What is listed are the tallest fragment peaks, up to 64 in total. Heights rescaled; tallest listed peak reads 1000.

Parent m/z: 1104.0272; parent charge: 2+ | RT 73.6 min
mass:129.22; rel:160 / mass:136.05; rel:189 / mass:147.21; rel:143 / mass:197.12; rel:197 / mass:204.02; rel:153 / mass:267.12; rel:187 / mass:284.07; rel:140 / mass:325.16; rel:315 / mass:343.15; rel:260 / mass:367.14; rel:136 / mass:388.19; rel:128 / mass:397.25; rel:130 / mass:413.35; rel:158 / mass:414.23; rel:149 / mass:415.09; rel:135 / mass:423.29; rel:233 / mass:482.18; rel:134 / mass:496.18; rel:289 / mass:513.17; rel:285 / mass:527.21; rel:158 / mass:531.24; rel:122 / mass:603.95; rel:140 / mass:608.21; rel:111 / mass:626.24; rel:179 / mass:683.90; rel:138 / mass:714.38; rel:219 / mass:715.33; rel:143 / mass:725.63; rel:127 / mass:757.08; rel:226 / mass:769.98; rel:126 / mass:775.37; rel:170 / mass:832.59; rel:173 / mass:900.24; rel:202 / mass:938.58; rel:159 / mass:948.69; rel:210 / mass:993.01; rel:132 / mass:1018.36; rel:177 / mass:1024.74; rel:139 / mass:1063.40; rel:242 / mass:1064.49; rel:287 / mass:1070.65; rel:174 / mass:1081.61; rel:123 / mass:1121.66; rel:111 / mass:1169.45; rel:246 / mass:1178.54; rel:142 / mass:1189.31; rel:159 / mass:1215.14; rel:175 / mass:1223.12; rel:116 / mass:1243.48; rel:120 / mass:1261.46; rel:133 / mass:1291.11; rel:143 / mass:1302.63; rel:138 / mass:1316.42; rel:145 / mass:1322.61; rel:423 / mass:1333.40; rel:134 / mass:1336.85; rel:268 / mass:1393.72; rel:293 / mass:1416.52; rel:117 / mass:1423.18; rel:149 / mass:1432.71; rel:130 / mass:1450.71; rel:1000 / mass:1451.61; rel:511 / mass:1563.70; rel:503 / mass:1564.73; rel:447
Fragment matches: 147.21: y1 +K, 423.29: y3 +YL, 714.38: y5 +YQ, 1063.40: y8 +YAD, 1178.54: y9 +D, 1322.61: y11 +SG, 1393.72: y12 +A, 1450.71: y13 +G, 1563.70: y14 +L, 343.15: b3 +VNE, 531.24: b5 +ST, 197.12: b2-NH3, 325.16: b3-H2O, 513.17: b5-H2O, 626.24: b6-H2O, 136.05: immonium Y, 1451.61: y13 M+1, 1564.73: y14 M+1
Candidate peptides: {"VNESTILGASGDYADYQYLK": "confident, 99%"}
Mods: none
Chemical formula: C98H147N23O35
Calculated monoisotopic mass: 2206.0430 Da
Precursor mass error: -1.4 ppm
Matched intensity: 44%
Bond coverage: 11 of 19
Protein match: Proteasome subunit beta (psmb4.S, A0A974C592)
Protein positions: 75-94
Organism: Xenopus laevis

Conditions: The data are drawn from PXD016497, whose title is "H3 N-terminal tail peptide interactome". The origin of the sample is Xenopus laevis. Sample details: material: egg extract; extract: biotinylated H3.3 N-terminal tail peptide pull-down, streptavidin beads. Proteins were subjected to digestion with trypsin. Measured on Orbitrap Fusion (HCD). Low-resolution MS/MS; allow 0.5 m/z on fragment masses.